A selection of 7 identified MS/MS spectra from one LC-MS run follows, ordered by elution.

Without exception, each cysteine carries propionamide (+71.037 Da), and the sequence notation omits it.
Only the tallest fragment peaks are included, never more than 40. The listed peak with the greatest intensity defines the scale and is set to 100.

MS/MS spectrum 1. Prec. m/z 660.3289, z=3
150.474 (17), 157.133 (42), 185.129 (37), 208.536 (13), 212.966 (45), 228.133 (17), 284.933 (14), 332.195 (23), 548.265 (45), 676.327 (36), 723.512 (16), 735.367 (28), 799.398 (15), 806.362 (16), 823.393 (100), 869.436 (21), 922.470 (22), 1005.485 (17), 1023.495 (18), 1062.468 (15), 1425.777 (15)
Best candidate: ALVQEEQASTVFQSEQGK (confidence 90%)
Modifications: none | Monoisotopic mass: 1977.9643 Da | Mass error: +0.3 ppm | Backbone bonds with an ion: 8 of 17 | From protein: Solute carrier family 12 member 3 (SLC12A3, F1MD59) | Observed mass: 1977.965 Da | Specificity: one end was not made by the enzyme
What each peak is:
332.20: y3 +QGK
548.27: y5 +SE
676.33: y6 +Q
823.39: y7 +F
922.47: y8 +V
1023.50: y9 +T
185.13: b2 +AL
869.44: b8
806.36: y7-NH3
1005.49: y9-H2O
157.13: a2
228.13: internal VQ

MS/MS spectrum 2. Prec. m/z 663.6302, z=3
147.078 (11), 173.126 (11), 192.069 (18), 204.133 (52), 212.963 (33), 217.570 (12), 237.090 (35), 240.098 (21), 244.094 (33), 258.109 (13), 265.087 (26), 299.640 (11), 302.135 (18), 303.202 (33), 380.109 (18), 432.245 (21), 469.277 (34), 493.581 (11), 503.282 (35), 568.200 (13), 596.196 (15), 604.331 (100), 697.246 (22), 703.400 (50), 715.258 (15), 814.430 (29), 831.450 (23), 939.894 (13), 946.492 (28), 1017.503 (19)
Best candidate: M(+31.99)TDSFTEQADQVTAEVGK (confidence 90%)
Modifications: dioxidation on M1 | Monoisotopic mass: 1987.8681 Da | Mass error: +0.4 ppm | Backbone bonds with an ion: 12 of 17 | From protein: Dihydropteridine reductase (QDPR, Q3T0Z7) | Observed mass: 1987.869 Da
What each peak is:
204.13: y2 +GK
303.20: y3 +V
432.25: y4 +E
503.28: y5 +A
604.33: y6 +T
703.40: y7 +V
831.45: y8 +Q
946.49: y9 +D
1017.50: y10 +A
265.09: b2 +M(+31.99)T
380.11: b3 +D
715.26: b6 +SFT
814.43: y8-NH3
596.20: b5-H2O
697.25: b6-H2O
237.09: a2
240.10: internal EQ-H2O
244.09: internal DQ
258.11: internal EQ
302.14: internal TAE

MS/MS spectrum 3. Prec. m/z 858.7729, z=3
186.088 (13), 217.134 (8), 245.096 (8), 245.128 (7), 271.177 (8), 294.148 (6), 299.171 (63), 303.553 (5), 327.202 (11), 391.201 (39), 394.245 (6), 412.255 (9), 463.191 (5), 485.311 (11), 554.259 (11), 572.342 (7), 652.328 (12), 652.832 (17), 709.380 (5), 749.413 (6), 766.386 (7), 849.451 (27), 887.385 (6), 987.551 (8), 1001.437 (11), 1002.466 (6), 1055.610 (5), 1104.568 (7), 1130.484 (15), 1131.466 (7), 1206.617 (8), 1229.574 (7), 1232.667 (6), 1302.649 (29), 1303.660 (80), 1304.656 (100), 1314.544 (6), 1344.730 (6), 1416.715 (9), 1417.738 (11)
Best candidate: SKGVTVQTVSPFLVETNMTYPM(+15.99)K isolated at M+1 (confidence 90%)
Modifications: oxidation on M22 | Monoisotopic mass: 2572.2917 Da | Backbone bonds with an ion: 8 of 22 | Observed mass: 2573.297 Da (M+1 peak)
What each peak is:
294.15: y2 +M(+15.99)K
391.20: y3 +P
554.26: y4 +Y
1001.44: y8
1130.48: y9 +E
1229.57: y10 +V
572.34: b6
987.55: b10
1344.73: b13 +PFL
327.20: y3-CH4SO

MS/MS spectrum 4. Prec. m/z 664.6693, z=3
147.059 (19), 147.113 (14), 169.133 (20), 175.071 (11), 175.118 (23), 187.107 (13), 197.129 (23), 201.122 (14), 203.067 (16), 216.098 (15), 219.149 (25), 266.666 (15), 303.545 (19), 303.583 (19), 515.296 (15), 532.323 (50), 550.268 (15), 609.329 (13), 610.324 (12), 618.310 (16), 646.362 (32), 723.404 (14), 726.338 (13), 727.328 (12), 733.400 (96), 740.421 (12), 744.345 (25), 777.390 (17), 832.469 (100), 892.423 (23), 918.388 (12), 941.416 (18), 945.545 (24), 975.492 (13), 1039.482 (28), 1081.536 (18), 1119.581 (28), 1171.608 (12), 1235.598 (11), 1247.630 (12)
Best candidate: SDLSQNVQCIVSNPLFR isolated at M+1 (confidence 85%); or SDLSQNVQ(+0.98)CIVSNPLFR (confidence 10%)
A deamidated peptide is hard to tell from a heavier isotope of the unmodified one.
Modifications: only the fixed ones | Monoisotopic mass: 1989.9942 Da | Backbone bonds with an ion: 9 of 16 | From protein: CD58 molecule (CD58, A0AAA9S547) | Observed mass: 1990.986 Da (M+1 peak)
What each peak is for the leading candidate:
175.12: y1 +R
532.32: y4 +PLF
266.67: y4^2+
646.36: y5 +N
733.40: y6 +S
832.47: y7 +V
945.55: y8 +I
1119.58: y9 +C
203.07: b2 +SD
744.35: b7
515.30: y4-NH3
726.34: b7-H2O
727.33: b7-NH3
175.07: a2
187.11: internal VS
201.12: internal LS
216.10: internal SQ

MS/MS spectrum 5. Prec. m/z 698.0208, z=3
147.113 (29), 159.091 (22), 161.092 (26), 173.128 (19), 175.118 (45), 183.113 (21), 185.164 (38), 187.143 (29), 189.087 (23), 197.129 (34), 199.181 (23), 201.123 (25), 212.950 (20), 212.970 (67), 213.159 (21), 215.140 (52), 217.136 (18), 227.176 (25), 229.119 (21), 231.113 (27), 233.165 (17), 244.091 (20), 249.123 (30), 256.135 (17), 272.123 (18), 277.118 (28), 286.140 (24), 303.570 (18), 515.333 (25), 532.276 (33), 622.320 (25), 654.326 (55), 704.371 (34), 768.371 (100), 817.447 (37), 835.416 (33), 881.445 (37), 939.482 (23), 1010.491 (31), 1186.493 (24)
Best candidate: TSFTLIGDVFELNFM(+15.99)NVK isolated at M+1 (confidence 90%)
Modifications: oxidation on M15 | Monoisotopic mass: 2090.0394 Da | Backbone bonds with an ion: 7 of 17 | From protein: Dolichyl-diphosphooligosaccharide--protein glycosyltransferase subunit 2 (RPN2, Q3SZI6) | Observed mass: 2091.041 Da (M+1 peak)
What each peak is:
147.11: y1 +K
654.33: y5
768.37: y6 +N
881.45: y7 +L
1010.49: y8 +E
189.09: b2 +TS
835.42: b8
704.37: y6-CH4SO
532.28: b5-H2O
161.09: a2
272.12: internal GDV
286.14: internal IGD

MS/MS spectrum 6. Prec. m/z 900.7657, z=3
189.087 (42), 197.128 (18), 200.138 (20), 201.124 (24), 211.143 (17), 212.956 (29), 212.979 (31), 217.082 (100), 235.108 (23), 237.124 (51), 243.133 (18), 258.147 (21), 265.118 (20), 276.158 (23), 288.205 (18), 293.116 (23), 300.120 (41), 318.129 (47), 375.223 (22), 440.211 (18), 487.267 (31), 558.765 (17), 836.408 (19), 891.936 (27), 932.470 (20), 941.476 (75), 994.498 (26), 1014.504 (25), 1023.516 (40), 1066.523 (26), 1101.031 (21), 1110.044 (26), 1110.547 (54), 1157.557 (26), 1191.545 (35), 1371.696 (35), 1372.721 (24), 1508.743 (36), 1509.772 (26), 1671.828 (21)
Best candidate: TDTYSSYPIYHTIYETFELVEK isolated at M+1 (confidence 99%)
Modifications: none | Monoisotopic mass: 2698.2690 Da | Backbone bonds with an ion: 12 of 21 | From protein: N-acetylated-alpha-linked acidic dipeptidase 2 (NAALAD2, A0AAA9TAD7) | Observed mass: 2699.275 Da (M+1 peak)
What each peak is:
276.16: y2 +EK
375.22: y3 +V
994.50: y8
1157.56: y9 +Y
1371.70: y11 +TI
1508.74: y12 +H
1671.83: y13 +Y
836.41: y13^2+
941.48: y15^2+ +PI
1066.52: y17^2+ +SY
1110.04: y18^2+ +S
217.08: b2 +TD
318.13: b3 +T
258.15: y2-H2O
932.47: y15-H2O^2+
1014.50: y16-NH3^2+
1101.03: y18-H2O^2+
300.12: b3-H2O
189.09: a2
211.14: internal PI
237.12: internal TY-CO
243.13: internal EL
265.12: internal TY
1110.55: y18^2+ isotope

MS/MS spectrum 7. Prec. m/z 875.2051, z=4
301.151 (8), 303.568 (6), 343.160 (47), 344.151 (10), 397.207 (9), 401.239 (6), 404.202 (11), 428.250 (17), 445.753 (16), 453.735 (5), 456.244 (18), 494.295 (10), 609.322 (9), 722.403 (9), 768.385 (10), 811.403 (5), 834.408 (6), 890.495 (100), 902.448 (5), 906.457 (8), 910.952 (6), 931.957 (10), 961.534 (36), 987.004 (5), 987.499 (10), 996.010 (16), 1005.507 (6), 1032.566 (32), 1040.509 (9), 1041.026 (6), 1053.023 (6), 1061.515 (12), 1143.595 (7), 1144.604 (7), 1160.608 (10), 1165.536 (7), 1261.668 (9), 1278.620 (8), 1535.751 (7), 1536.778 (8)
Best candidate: LDNLPQFCGPHIDVISLGMLTQAAPALDFSLK isolated at M+2 (confidence 90%)
Modifications: only the fixed ones | Monoisotopic mass: 3494.7942 Da | Backbone bonds with an ion: 12 of 31 | From protein: Nicotinate-nucleotide pyrophosphorylase [carboxylating] (QPRT, Q3T063) | Observed mass: 3496.791 Da (M+2 peak)
What each peak is:
494.30: y4
609.32: y5 +D
722.40: y6 +L
890.50: y8 +PA
445.75: y8^2+
961.53: y9 +A
1032.57: y10 +A
1261.67: y12 +TQ
343.16: b3 +LDN
456.24: b4 +L
910.95: b16^2+
996.01: b18^2+ +LG
1061.52: b19^2+ +M
1143.60: y11-NH3
811.40: b7-NH3
902.45: b16-NH3^2+
987.00: b18-H2O^2+
987.50: b18-NH3^2+
1053.02: b19-NH3^2+
428.25: a4
301.15: internal TQA
397.21: internal PALD
1144.60: y11-NH3 isotope

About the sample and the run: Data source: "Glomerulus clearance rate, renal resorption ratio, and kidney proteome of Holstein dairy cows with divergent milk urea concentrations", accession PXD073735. Origin (species): Bos taurus. Enzyme used for proteolysis: trypsin. Measurements were performed with Q Exactive HF as the instrument.